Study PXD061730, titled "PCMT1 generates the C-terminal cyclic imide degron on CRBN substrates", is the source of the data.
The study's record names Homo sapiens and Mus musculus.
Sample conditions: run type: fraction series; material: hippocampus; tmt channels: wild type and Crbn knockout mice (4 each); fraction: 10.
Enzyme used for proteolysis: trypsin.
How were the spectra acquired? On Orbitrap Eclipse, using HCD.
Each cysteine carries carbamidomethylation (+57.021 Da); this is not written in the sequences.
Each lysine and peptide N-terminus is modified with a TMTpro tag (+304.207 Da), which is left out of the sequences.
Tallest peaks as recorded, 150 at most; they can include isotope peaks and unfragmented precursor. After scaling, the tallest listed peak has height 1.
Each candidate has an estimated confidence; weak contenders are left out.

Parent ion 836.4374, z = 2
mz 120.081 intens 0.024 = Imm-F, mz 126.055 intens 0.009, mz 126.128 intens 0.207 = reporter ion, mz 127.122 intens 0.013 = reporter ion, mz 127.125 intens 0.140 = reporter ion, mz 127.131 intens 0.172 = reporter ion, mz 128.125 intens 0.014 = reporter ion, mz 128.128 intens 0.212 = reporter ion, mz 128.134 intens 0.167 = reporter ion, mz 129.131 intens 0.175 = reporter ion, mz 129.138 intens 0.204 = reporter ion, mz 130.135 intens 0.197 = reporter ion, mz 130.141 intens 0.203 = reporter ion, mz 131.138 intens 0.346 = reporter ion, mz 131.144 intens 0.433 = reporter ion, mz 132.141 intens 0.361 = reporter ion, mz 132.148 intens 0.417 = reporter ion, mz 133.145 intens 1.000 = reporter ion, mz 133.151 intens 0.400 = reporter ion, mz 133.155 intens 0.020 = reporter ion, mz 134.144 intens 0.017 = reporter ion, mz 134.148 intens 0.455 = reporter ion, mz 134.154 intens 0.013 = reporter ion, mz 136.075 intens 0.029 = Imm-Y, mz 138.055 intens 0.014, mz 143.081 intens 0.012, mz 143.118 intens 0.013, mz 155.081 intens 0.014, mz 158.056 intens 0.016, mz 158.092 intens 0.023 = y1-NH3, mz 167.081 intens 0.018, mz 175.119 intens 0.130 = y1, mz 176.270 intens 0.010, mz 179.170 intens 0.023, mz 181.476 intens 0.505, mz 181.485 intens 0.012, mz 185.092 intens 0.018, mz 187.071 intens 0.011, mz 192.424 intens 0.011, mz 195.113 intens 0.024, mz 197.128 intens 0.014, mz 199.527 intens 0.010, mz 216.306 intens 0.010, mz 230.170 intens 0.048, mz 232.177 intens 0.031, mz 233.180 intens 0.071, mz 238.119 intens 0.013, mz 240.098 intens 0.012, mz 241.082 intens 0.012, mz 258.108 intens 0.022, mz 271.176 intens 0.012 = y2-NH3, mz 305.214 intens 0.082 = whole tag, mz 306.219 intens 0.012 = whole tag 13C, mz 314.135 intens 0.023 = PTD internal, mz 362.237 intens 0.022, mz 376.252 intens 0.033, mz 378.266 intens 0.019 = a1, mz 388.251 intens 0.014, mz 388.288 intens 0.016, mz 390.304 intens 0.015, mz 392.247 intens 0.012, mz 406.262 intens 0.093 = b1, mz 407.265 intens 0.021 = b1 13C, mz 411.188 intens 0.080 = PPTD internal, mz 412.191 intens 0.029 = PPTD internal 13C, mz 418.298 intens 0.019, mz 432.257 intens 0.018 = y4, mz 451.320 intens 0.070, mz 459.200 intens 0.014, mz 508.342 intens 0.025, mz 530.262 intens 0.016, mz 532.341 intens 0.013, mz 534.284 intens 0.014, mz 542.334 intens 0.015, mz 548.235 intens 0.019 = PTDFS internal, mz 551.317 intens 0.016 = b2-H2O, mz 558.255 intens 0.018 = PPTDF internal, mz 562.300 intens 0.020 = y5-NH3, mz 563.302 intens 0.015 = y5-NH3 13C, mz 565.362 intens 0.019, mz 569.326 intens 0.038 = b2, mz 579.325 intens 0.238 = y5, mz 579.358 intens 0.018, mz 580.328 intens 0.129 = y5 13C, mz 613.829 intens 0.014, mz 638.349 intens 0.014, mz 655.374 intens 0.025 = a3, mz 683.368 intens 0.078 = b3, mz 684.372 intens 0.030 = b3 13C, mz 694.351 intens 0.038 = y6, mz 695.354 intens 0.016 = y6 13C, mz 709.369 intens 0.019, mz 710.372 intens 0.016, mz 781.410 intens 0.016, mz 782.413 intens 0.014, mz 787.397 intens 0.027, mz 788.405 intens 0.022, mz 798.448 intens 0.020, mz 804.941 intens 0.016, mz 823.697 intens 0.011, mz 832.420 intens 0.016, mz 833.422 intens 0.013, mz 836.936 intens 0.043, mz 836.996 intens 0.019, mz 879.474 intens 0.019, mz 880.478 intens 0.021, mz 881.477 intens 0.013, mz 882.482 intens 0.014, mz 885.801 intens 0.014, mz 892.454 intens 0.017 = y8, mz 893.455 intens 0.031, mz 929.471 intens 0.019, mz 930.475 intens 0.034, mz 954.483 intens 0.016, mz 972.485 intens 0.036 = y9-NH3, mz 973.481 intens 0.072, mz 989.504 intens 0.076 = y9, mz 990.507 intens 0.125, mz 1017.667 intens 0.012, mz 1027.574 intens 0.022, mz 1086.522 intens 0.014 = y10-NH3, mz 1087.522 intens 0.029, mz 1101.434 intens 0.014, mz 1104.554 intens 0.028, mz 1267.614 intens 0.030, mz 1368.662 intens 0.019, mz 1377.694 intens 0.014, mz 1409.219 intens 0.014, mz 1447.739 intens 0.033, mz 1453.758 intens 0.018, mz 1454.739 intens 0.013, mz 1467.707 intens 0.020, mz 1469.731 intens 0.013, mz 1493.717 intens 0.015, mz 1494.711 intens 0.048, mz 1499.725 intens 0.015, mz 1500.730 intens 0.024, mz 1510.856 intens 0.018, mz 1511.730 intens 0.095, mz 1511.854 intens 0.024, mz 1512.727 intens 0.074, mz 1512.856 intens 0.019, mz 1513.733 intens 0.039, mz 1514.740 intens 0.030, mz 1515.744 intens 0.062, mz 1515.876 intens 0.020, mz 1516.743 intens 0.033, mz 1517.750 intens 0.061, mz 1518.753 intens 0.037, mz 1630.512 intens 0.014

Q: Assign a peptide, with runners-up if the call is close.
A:
* TYNPPTDFSGLR [99%]